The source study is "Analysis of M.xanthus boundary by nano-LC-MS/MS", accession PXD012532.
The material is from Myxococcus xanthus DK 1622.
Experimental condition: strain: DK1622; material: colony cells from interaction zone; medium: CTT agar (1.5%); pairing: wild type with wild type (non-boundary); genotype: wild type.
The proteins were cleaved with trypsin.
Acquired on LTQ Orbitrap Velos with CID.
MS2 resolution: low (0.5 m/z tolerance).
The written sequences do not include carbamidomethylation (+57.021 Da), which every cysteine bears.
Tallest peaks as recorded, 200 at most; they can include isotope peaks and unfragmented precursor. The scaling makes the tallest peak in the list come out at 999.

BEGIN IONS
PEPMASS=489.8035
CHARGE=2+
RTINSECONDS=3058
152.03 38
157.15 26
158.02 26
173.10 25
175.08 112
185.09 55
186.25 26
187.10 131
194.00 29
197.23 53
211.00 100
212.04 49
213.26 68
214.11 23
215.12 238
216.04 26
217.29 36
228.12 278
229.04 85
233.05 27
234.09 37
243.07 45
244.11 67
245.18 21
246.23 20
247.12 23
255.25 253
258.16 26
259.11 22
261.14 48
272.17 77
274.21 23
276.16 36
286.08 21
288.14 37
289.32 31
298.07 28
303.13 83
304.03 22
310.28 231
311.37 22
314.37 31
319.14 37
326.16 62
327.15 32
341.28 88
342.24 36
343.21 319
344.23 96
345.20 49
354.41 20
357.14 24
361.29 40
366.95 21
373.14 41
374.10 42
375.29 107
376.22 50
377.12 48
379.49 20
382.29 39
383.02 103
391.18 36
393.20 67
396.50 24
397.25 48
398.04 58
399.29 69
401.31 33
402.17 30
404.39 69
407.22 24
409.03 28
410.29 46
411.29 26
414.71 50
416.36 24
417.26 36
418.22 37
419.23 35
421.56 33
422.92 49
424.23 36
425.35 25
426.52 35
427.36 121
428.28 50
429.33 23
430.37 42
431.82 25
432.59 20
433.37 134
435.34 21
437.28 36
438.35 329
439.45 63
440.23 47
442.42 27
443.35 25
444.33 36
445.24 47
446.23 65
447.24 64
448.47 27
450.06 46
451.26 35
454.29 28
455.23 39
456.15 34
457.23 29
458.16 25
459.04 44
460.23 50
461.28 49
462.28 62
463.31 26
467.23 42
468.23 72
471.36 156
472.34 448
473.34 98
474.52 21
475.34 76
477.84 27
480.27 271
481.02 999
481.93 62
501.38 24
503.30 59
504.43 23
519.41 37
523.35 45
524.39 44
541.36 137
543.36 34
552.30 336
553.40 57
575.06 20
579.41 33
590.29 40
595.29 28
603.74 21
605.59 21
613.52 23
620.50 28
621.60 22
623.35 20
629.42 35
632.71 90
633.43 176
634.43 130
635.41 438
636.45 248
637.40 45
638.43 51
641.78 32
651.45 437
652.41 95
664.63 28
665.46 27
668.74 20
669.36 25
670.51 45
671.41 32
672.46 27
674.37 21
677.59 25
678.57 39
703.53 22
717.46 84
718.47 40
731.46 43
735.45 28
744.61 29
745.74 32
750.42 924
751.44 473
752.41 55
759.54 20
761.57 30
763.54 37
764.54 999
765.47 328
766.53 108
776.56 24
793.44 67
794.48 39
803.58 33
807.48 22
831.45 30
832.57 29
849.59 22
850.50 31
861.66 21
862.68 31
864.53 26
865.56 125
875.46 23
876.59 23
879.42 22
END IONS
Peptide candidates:
* LTLVNPPPK [0.99]
PTMs: none
Theoretical neutral mass: 977.5910 Da
Share of listed intensity explained: 34%
Bonds covered: 7 of 8
Source protein: Lipoprotein (MXAN_6660, Q1CXU6)
Specificity: one end was not made by the enzyme
Stretches of unproven order: P8-K9
Interpreted peaks: 187.10 = a2, 215.12 = b2, 310.28 = b3-H2O, 341.28 = y3, 383.02 = y7++, 427.36 = b4, 433.37 = y8++, 438.35 = y4, 439.45 = y4 13C, 481.02 = parent-H2O++, 541.36 = b5, 552.30 = y5, 553.40 = y5 13C, 633.43 = y6-H2O, 638.43 = b6, 651.45 = y6, 652.41 = y6 13C, 717.46 = b7-H2O, 735.45 = b7, 764.54 = y7, 765.47 = y7 13C, 865.56 = y8